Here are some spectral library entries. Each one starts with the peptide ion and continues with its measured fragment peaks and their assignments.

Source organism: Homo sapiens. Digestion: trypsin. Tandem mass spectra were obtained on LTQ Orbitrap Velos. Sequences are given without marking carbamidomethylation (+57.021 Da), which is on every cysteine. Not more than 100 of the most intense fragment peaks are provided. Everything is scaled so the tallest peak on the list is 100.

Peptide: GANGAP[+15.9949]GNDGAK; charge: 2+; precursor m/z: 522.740
• 674.309=100 [y7]
• 229.093=85
• 294.181=57
• 184.001=50
• 129.102=50 [y1-H2O]
• 101.071=39 [a2]
• 147.113=36 [y1]
• 87.056=33 [imm(N)]
• 275.171=32 [y3]
• 84.081=32 [imm(K-NH3)]
• 505.240=31
• 212.066=30
• 129.066=30 [b2]
• 337.659=30 [y7^2]
• 326.146=27
• 400.146=25 [internal P[+15.9949]GND]
• 162.020=24
• 155.081=22
• 120.081=22
• 184.072=21
• 269.124=20
• 376.162=20
• 172.071=18
• 127.087=18
• 408.224=17
• 383.165=16
• 130.086=16 [y1-NH3]
• 226.082=15 [b3-NH3]
• 391.196=15
• 283.104=14 [b4-NH3]
• 173.055=14
• 86.061=14
• 285.118=12 [internal P[+15.9949]GN]
• 409.212=12
• 561.264=12 [y6]
• 243.108=12 [b3]
• 230.077=12
• 361.183=11
• 198.087=11
• 390.198=10 [y4]
• 528.207=10 [internal P[+15.9949]GNDGA]
• 511.177=10
• 175.119=9
• 883.311=9
• 244.093=9 [internal DGA]
• 322.179=9
• 255.108=9
• 500.207=9
• 186.087=9
• 656.298=8 [y7-H2O]
• 300.129=8 [b4]
• 201.098=8
• 171.076=8
• 291.044=8
• 345.014=8
• 86.097=7
• 309.120=7
• 354.140=7 [b5-NH3]
• 440.139=7
• 234.145=7
• 234.124=6
• 252.098=4
• 127.050=4
• 191.077=4
• 189.098=4
• 657.285=4 [y7-NH3]
• 365.155=4
• 323.133=4
• 359.136=4
• 471.189=4
• 745.349=4 [y8]
• 195.040=4
• 342.108=4
• 463.160=4
• 802.371=4 [y9]
• 504.238=3 [y5]
• 460.220=3
• 145.060=3
• 384.179=3
• 261.155=3
• 488.211=3
• 546.214=3
• 224.103=3
• 361.020=3
• 229.128=3
• 201.123=3 [y2-NH3]
• 304.166=3
• 348.167=3
• 226.118=3
• 181.061=3
• 483.183=3
• 422.129=3
• 216.135=3
• 179.090=3
• 156.078=2
Estimated probability: 90%

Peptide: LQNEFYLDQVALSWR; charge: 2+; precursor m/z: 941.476
• 1087.592=100 [y9]
• 1251.653=65 [y10 isotope]
• 1250.649=55 [y10]
• 974.500=52 [y8]
• 175.119=51 [y1]
• 242.150=50 [b2]
• 159.091=32 [imm(W)]
• 860.486=27 [y7 isotope]
• 859.480=27 [y7]
• 954.442=25
• 1640.816=25 [y13]
• 448.228=24 [y3]
• 244.093=24 [internal NE]
• 632.354=20 [y5]
• 136.075=18 [imm(Y)]
• 373.152=18
• 356.195=17 [b3]
• 361.201=16 [y2]
• 131.118=15
• 226.081=14 [internal NE-H2O]
Estimated probability: 99%

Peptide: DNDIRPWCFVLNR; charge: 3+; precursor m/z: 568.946
• 402.247=100 [y3]
• 648.382=96 [y5]
• 120.081=94 [imm(F)]
• 501.313=89 [y4]
• 175.119=84 [y1]
• 680.868=78 [y10^2]
• 185.056=61
• 253.165=42
• 130.065=40
• 624.328=38 [y9^2]
• 1092.537=35 [y8 isotope]
• 195.040=35
• 1091.542=35 [y8]
• 272.135=35 [y2-NH3]
• 738.379=33 [y11^2]
• 808.410=30 [y6]
• 230.077=30 [b2]
• 385.219=28 [y3-NH3]
• 270.192=27 [internal IR]
• 345.104=25 [b3]
• 597.263=24 [b5-NH3]
• 201.123=24
• 213.050=22 [b2-NH3]
• 852.400=21
• 158.091=21 [y1-NH3]
• 256.143=20 [internal PW-CO]
• 143.044=20
• 289.161=19 [y2]
• 219.149=19 [internal FV-CO]
• 615.817=18 [y9-NH3^2]
• 809.423=18
• 660.368=18
• 133.042=17 [imm(C(cam))]
• 255.108=17
• 284.139=11 [internal PW]
• 238.081=11
• 212.065=10 [b2-H2O]
• 395.155=10
• 368.192=10
• 413.164=9
• 173.127=9
• 572.279=9
• 880.383=9
• 185.128=9
• 159.091=9 [imm(W)]
• 832.426=9
• 412.245=8
• 460.288=8
• 136.075=8
• 230.112=8
• 247.143=8 [internal FV]
• 367.209=8
• 147.112=8
• 1074.538=8
• 157.108=8 [y1-H2O]
• 897.406=7
• 125.070=7
• 202.081=7 [a2]
• 328.077=7 [b3-NH3]
• 800.396=7
• 280.111=6 [internal CF-CO]
• 157.133=6
• 590.330=6
• 201.087=6
• 600.270=6 [internal RPWC]
• 244.165=6
• 310.067=6
• 170.056=6
• 466.276=6
• 228.133=6 [internal LN]
• 129.101=6
• 223.155=5
• 308.105=5 [internal CF]
• 185.164=5
• 334.188=5
• 167.045=5
• 130.096=5
• 166.060=4
• 159.076=4
• 125.034=4
• 141.065=4
• 130.086=4
Estimated probability: 99%

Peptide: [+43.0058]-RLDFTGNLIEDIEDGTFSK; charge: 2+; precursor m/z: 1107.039
• 234.145=100 [y2]
• 539.283=81 [y5]
• 1317.653=67 [b11]
• 428.227=64 [b3]
• 381.213=63 [y3]
• 1300.628=63 [b11-NH3]
• 960.485=62 [b8]
• 932.493=48 [a8]
• 847.411=42 [b7]
• 411.200=41 [b3-NH3]
• 316.129=37
• 1202.615=36 [b10]
• 1274.649=35
• 216.135=31 [y2-H2O]
• 1658.786=30 [b14-NH3 isotope]
• 1073.567=29 [b9]
• 429.217=28
• 1098.533=28 [p-NH3^2]
• 201.123=27 [internal LD-CO]
• 654.311=27 [y6]
• 1657.781=25 [b14-NH3]
• 1631.800=23
• 685.396=16
• 830.379=15 [b7-NH3]
• 358.162=15 [internal IED]
• 229.119=14 [internal LD]
• 482.260=14 [y4]
• 1045.577=13 [a9]
• 1185.598=13 [b10-NH3]
• 783.358=13 [y7]
• 1056.548=11 [b9-NH3]
• 1230.625=11
• 1076.557=11
• 1030.567=10
• 1157.572=10
• 896.442=10 [y8]
• 521.272=10 [y5-H2O]
• 183.149=10
• 1074.589=10
• 517.264=10
• 1011.475=10 [y9]
• 200.114=9 [b1]
• 159.092=9
• 944.490=9
• 676.350=9 [b5]
• 183.087=9
• 288.134=9
• 211.145=9
• 480.745=9
• 256.094=9 [internal DGT-H2O]
• 235.107=9 [internal FS]
• 470.284=8
• 385.222=8
• 367.124=8
• 313.196=8 [b2]
• 274.104=7 [internal DGT]
• 242.147=7
• 199.106=7
• 228.098=7
• 175.118=6
• 228.133=6 [internal NL]
Estimated probability: 85%